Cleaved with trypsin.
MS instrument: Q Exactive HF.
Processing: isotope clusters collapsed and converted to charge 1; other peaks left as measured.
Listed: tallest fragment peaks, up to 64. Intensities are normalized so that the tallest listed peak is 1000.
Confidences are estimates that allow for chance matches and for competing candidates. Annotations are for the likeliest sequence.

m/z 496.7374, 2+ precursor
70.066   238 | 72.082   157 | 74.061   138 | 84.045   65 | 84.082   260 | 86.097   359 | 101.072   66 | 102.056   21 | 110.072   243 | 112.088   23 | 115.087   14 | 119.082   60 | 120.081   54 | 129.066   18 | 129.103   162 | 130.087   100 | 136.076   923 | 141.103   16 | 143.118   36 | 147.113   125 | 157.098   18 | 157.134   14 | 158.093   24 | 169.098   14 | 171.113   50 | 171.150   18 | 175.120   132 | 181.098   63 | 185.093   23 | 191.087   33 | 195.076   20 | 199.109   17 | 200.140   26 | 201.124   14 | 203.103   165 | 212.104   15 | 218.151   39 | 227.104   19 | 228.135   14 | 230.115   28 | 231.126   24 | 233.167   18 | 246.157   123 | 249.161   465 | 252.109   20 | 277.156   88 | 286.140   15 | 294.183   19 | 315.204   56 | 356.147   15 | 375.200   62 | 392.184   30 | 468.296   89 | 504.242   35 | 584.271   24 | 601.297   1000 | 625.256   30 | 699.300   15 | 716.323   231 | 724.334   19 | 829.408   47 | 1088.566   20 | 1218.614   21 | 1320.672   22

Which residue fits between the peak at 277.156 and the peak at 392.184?
The gap equals 115.028 and corresponds to aspartate (D), which has a residue mass of 115.027.

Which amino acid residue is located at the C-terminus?
That is arginine (R).

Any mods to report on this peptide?
No, none.

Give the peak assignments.
y1 +R at 175.12, y2 +A at 246.16, y3 +E at 375.20, y4 +E at 504.24, y5 +P at 601.30, y6 +D at 716.32, y7 +L at 829.41, b2 +YL at 277.16, b3 +D at 392.18, y1-NH3 at 158.09, y5-NH3 at 584.27, y6-NH3 at 699.30, a2 at 249.16, int. PE-CO at 199.11, int. PE at 227.10, int. PEE at 356.15, immonium P at 70.07, immonium E-H2O at 84.05, immonium L/I at 86.10, immonium E at 102.06, immonium R-NH3 at 112.09, immonium Y at 136.08

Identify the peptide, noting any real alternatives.
YLDPEEAR (confident, 99%)